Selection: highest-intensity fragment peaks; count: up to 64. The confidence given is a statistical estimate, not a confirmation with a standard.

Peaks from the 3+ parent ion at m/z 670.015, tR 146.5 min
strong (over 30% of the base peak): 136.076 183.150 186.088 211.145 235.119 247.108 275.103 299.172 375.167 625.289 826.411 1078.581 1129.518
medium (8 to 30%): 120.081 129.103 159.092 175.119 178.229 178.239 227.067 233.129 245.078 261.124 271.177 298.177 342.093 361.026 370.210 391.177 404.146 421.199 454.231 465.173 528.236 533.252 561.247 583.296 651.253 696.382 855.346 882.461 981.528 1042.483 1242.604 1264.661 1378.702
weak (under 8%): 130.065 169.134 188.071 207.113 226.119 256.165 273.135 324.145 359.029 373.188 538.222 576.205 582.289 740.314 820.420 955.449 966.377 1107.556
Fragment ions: [(175.119, "y1"), (583.296, "y5"), (696.382, "y6"), (882.461, "y7"), (981.528, "y8"), (1078.581, "y9"), (1264.661, "y10"), (1378.702, "y11"), (186.088, "b2"), (299.172, "b3"), (370.210, "b4"), (271.177, "a3"), (256.165, "ALA internal"), (375.167, "PYN internal"), (561.247, "PYNW internal"), (136.076, "imm. Y"), (159.092, "imm. W")]
Candidate sequences: {"[Carbamyl]-AALAPYNWPVWLGVHDR": "85%"}
Calculated mass: 2007.0115 Da
Intensity explained: 37%
Bond coverage: 11 of 16
Protein match: C-type lectin domain family 11 member A (CLEC11A, Q9Y240)
Protein positions: 229-245
Organism: Homo sapiens
Precursor neutral mass: 2007.023 Da
Stretches of unproven order: A1-A2, P5-Y6, G13-D16

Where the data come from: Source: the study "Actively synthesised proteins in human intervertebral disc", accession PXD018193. Sample from Homo sapiens. Experimental condition: material: annulus fibrosus; clinical group: adolescent idiopathic scoliosis (young, non-degenerated); treatment: ex vivo explant culture with heavy arginine and lysine in hypoxia (1% oxygen); time: 7 days; medium: arginine- and lysine-free alpha-MEM with 10% dialysed FBS, Arg6 and Lys4. Enzyme used for proteolysis: trypsin. MS instrument: Orbitrap Fusion Lumos | fragmentation: HCD.